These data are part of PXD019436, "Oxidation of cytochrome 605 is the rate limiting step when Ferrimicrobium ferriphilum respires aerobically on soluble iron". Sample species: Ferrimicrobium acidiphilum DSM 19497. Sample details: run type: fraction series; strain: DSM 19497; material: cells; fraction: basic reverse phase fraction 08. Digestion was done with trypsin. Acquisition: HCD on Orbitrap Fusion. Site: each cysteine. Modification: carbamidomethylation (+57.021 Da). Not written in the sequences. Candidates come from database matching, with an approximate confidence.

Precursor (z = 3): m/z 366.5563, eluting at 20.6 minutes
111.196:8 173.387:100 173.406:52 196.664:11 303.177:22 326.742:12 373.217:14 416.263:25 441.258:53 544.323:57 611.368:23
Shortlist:
  RVQGLGAIQR - near certain
Theoretical neutral mass: 1096.6465 Da
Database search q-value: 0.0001
Source protein: Integration host factor-like helix-two turn-helix domain-containing protein (FEAC_19520, A0A0D8FVS0)
Observed mass: 1096.647 Da
Peak annotations: y2 at 303.177 | y3 at 416.263 | b4 at 441.258 | y5 at 544.323 | b6 at 611.368